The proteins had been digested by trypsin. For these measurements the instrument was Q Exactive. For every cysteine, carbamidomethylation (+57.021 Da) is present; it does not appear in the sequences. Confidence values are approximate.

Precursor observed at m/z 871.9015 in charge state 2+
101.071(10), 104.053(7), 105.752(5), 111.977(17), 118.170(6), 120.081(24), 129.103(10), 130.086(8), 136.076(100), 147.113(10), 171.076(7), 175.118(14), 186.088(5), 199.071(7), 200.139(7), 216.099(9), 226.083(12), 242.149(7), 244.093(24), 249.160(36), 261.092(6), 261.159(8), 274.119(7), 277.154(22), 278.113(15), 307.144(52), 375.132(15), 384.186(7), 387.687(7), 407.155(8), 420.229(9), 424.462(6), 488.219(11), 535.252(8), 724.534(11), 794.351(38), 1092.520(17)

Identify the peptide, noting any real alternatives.
  LYNEMGQLMQDICK | 99%

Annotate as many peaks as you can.
- 147.113: y1
- 307.144: y2
- 420.229: y3
- 535.252: y4
- 794.351: y6
- 1092.520: y9
- 277.154: b2
- 129.103: y1-18
- 130.086: y1-17
- 249.160: a2
- 186.088: int. GQ
- 216.099: int. NE-28
- 226.083: int. NE-18
- 242.149: int. QL
- 244.093: int. NE
- 261.092: int. EM
- 278.113: int. YN
- 375.132: int. NEM
- 407.155: int. YNE
- 488.219: int. LMQD
- 101.071: imm Q
- 104.053: imm M
- 136.076: imm Y

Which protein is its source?
Phosphoribosyl transferase (TPE_1884, S6A0T5, Treponema pedis), residues 58 to 71.

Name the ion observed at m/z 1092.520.
m/z 1092.520 = y9; the last 9 residues (GQLMQDICK), charge 1+.

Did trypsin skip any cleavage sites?
Missed cleavages: none.